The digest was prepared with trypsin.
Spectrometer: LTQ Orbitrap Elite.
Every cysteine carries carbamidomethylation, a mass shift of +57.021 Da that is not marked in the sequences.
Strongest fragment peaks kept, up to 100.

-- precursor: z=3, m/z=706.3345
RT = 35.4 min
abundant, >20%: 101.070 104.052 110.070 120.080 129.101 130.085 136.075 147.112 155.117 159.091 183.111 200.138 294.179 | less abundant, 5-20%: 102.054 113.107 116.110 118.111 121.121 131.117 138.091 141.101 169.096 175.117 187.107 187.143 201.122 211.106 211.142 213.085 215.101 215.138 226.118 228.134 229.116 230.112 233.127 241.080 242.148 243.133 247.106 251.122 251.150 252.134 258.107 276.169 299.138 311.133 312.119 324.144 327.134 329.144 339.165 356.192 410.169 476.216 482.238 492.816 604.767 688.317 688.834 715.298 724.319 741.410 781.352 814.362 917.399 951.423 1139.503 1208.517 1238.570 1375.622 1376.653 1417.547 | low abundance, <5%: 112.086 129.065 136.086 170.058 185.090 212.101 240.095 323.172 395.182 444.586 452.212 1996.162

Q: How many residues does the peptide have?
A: It contains 18 residues.

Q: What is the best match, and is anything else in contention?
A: NLQEAWHVGRDEAEGMFK, probability 0.99

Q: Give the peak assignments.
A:
imm. Q: 101.070
imm. E: 102.054
imm. M: 104.052
imm. H: 110.070
imm. R-NH3: 112.086
imm. F: 120.080
y1-H2O: 129.101
y1-NH3: 130.085
y1: 147.112
imm. W: 159.091
a2: 200.138
b2-NH3: 211.106
b2: 228.134
QE-CO internal: 230.112
QE-H2O internal: 240.095
LQ internal: 242.148
QE internal: 258.107
y2-H2O: 276.169
y2: 294.179
QEA-H2O internal: 311.133
WH internal: 324.144
QEA internal: 329.144
b3-NH3: 339.165
b3: 356.192
y4: 482.238
y12 2+: 688.317
y13 2+: 781.352
y10: 1139.503
y11: 1238.570
y12: 1375.622

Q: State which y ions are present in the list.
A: y1, y2, y4, y10, y11, y12 and y13.